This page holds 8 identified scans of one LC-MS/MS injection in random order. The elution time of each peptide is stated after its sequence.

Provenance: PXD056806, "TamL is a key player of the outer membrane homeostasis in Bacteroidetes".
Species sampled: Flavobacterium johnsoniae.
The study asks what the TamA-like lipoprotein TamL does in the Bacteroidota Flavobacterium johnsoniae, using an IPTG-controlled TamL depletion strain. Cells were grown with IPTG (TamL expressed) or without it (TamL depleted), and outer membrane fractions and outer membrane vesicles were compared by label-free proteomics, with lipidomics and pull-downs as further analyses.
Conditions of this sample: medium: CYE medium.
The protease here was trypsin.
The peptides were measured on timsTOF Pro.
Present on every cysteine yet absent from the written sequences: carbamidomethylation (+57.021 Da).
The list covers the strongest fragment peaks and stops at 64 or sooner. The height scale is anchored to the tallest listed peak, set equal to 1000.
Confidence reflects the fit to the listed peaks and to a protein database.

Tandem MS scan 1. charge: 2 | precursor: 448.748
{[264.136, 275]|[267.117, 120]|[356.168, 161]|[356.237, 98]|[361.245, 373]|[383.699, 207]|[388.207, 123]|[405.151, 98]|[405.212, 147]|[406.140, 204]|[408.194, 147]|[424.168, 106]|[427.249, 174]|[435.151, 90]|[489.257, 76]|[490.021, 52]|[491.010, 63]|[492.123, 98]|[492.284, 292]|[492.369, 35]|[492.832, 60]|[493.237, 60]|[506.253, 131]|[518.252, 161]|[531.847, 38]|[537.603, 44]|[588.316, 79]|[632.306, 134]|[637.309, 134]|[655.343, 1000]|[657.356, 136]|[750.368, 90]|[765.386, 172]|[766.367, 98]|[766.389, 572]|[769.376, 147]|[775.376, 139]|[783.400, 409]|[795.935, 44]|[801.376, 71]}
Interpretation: IQYMLTK, 90%
Labelled peaks:
y3	361.245
y4	492.284
y5	655.343
y6	783.400
b3	405.212
y6-H2O	765.386
y6-NH3	766.389
y6-NH3²⁺	383.699
b4-H2O	518.252
b5-NH3	632.306
int(YML)	408.194
RT: 35.9 min

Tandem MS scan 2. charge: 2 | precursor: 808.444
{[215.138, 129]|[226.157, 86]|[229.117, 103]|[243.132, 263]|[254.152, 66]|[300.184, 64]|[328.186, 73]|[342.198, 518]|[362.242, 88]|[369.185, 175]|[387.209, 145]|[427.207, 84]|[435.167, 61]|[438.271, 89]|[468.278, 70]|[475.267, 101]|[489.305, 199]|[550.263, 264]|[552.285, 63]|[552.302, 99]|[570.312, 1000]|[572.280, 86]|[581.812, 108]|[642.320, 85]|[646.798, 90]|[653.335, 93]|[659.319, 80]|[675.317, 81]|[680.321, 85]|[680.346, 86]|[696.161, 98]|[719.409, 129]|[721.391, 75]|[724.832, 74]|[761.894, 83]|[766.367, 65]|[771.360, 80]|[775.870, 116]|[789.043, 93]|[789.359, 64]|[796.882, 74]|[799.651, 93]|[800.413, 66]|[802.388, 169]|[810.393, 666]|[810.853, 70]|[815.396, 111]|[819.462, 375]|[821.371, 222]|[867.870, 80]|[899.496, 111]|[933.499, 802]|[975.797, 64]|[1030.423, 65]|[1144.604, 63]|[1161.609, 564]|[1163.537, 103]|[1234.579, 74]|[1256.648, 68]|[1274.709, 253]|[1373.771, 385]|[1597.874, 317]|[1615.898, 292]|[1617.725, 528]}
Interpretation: LEVIDINTTQQTIK, 99%
Labelled peaks:
y4	489.305
y7	819.462
y8	933.499
y10	1161.609
y11	1274.709
y12	1373.771
b2	243.132
b3	342.198
b5	570.312
y10-NH3	1144.604
b5-H2O	552.302
a2	215.138
p	1615.898
int(EV)	229.117
int(VID)	328.186
RT: 61.3 min

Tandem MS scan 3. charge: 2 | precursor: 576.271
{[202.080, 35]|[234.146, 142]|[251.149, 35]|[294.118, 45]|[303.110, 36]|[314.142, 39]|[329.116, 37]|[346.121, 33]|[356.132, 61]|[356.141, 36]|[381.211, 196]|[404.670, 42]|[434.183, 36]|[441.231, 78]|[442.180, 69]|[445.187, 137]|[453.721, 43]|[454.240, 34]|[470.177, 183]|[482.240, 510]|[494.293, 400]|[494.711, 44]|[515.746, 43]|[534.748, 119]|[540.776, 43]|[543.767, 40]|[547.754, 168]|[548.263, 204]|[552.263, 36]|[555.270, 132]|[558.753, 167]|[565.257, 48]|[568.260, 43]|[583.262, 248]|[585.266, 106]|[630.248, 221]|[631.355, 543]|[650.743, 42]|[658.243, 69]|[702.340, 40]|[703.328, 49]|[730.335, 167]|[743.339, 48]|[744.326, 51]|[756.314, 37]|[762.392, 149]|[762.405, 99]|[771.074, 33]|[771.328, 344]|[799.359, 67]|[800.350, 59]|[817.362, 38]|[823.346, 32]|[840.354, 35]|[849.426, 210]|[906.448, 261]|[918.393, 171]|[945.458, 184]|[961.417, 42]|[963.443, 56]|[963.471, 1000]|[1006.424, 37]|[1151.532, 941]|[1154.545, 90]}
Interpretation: GMGGSMHIFSK, 99%
Labelled peaks:
y2	234.146
y3	381.211
y4	494.293
y5	631.355
y6	762.392
y7	849.426
y8	906.448
y8²⁺	453.721
y9	963.471
y9²⁺	482.240
y10²⁺	547.754
b4	303.110
b7	658.243
b8	771.328
b9	918.393
y9-H2O	945.458
a7	630.248
p	1151.532
int(GGS)	202.080
int(HI)	251.149
RT: 37.5 min

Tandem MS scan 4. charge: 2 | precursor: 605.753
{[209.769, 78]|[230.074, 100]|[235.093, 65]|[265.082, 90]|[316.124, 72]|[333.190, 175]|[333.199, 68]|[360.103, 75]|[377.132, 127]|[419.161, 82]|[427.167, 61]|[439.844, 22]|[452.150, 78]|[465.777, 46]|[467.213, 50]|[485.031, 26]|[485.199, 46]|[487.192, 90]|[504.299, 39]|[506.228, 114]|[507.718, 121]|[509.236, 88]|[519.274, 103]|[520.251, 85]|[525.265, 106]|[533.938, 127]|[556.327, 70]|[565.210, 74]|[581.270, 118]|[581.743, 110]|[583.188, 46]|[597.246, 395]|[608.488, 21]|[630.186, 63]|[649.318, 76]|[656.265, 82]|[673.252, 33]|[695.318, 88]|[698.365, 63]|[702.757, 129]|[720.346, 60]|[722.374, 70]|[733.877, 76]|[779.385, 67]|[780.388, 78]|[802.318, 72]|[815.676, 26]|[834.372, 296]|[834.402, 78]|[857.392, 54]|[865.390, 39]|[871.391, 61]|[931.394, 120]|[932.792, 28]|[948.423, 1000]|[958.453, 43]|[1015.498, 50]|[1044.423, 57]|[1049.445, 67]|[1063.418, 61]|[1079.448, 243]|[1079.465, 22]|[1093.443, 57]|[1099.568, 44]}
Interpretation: MMNGEEWWK, 99%
Labelled peaks:
y2	333.190
y3	519.274
y6	834.372
y7	948.423
y8	1079.465
b3	377.132
y7-NH3	931.394
b3-NH3	360.103
a2	235.093
p-NH3²⁺	597.246
RT: 57.0 min

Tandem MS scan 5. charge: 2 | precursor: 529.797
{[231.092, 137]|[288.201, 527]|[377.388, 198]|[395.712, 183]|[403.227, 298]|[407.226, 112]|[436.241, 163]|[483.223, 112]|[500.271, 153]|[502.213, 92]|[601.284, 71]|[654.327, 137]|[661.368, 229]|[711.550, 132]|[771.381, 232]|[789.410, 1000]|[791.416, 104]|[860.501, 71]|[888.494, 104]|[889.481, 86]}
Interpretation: GLVEEKDLR, 98%
Labelled peaks:
y2	288.201
y3	403.227
y6	789.410
y7	888.494
b7	771.381
int(EEKD)	502.213
RT: 20.8 min

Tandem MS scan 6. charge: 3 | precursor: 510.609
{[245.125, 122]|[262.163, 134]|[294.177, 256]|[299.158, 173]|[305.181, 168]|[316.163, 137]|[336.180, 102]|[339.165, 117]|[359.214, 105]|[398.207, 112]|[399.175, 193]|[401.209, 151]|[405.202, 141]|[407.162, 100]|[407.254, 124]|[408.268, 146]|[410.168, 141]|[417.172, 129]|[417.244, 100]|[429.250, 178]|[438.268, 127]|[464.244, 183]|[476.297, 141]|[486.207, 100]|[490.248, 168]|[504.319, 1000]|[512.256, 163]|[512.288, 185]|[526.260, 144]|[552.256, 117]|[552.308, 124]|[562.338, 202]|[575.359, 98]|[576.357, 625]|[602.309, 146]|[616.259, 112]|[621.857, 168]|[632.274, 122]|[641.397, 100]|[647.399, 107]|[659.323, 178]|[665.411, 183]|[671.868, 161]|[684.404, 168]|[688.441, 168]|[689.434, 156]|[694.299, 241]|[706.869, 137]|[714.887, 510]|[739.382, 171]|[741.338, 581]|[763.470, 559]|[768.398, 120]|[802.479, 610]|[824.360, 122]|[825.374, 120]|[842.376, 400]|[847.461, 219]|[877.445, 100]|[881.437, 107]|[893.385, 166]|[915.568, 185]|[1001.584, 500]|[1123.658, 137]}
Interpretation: TSAM(ox)HAINIAPFIK, 99%
Labelled peaks:
y4	504.319
y5	575.359
y6	688.441
y7	802.479
y8	915.568
y10	1123.658
y10²⁺	562.338
y13²⁺	714.887
b4	407.162
b8	842.376
b8-H2O	824.360
int(APF)	316.163
int(IAPF)	429.250
RT: 60.6 min

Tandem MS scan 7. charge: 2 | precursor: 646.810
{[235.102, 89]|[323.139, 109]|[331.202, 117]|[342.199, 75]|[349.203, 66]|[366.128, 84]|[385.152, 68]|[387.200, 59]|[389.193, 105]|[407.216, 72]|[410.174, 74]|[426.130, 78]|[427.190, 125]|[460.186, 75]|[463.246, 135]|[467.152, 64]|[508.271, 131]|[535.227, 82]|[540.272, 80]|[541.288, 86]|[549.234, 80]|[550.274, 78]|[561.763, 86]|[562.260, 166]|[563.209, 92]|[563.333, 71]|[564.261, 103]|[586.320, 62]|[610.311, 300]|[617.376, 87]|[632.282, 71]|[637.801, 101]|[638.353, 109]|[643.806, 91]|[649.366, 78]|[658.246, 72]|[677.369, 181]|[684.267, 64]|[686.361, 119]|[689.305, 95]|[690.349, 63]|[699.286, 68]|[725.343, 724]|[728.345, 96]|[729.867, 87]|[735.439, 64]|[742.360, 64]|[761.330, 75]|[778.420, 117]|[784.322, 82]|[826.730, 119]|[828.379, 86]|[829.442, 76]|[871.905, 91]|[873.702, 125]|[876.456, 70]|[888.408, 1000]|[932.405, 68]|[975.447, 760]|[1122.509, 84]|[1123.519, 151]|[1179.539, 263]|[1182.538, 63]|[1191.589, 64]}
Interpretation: LGFSYDFNTTK, 99%
Labelled peaks:
y3	349.203
y4	463.246
y5	610.311
y6	725.343
y7	888.408
y8	975.447
y9	1122.509
y9²⁺	561.763
y10	1179.539
y3-H2O	331.202
b4-H2O	387.200
b5-H2O	550.274
p-H2O²⁺	637.801
int(SYD)	366.128
RT: 60.1 min

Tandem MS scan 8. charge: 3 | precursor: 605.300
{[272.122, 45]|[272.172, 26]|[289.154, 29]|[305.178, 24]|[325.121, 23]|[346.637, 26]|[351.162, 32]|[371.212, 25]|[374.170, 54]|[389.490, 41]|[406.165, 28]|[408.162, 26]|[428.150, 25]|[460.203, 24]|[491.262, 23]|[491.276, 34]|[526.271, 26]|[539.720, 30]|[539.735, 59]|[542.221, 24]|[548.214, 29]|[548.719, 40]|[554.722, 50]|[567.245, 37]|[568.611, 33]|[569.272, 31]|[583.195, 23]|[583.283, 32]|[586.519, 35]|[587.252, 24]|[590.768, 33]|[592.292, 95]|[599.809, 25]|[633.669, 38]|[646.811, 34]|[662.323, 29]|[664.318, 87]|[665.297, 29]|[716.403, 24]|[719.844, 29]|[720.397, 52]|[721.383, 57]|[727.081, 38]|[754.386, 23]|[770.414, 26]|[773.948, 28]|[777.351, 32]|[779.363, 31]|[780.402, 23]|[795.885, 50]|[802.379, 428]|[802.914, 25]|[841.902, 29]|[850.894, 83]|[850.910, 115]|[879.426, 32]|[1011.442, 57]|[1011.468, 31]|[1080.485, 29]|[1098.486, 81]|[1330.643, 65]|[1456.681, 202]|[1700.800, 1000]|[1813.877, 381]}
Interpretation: LPFEETETFKATDASK, 99%
Labelled peaks:
y3	305.178
y6	592.292
y7	720.397
y11²⁺	599.809
y12²⁺	664.318
y13	1456.681
y14²⁺	802.379
y15	1700.800
y15²⁺	850.910
y13-H2O²⁺	719.844
y15-H2O²⁺	841.902
p	1813.877
int(PFE)	374.170
RT: 50.0 min